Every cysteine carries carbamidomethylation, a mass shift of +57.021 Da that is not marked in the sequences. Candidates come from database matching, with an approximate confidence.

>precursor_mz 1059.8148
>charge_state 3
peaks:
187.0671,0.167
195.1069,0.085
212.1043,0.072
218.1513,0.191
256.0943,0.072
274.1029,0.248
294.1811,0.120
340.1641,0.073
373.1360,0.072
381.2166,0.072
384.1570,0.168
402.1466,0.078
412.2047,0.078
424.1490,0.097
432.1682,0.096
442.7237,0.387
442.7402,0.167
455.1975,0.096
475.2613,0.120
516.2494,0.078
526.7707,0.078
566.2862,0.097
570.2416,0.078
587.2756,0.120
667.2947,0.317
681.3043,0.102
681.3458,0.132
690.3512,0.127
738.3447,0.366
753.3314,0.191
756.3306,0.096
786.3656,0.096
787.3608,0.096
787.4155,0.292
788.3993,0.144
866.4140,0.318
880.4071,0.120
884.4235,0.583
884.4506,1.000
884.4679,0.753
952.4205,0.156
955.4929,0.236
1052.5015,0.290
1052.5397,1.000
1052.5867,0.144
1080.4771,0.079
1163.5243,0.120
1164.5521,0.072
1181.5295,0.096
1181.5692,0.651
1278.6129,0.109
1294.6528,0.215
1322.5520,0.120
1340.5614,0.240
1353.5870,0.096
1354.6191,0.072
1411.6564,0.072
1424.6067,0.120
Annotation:
y2	218.1513
int. GES-H2O	256.0943
int. GES	274.1029
int. PPV	294.1811
b4	373.1360
int. SPPV	381.2166
y9^2+	442.7237
y11^2+	526.7707
y7	690.3512
b8	753.3314
y9	884.4506
y10	955.4929
y11	1052.5397
y12-NH3	1164.5521
y12	1181.5692
y13	1294.6528
b14-H2O	1322.5520
b14	1340.5614
Suggested sequence: GEGESPPVNGTDEAAGATGDAIEPAPPSQGAEAK
Estimated probability: 90%
Next best: none found
Calculated monoisotopic mass: 3176.4382 Da | Share of listed intensity explained: 44% | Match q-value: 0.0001 | Organism: Homo sapiens | Precursor neutral mass: 3176.423 Da

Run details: The sample was sourced from Homo sapiens. Sample conditions: strain: induced pluripotent stem cell line 606A1, passage 46; material: cell lysate. Enzymatic digestion was performed using trypsin. The peptides were measured on TripleTOF 5600.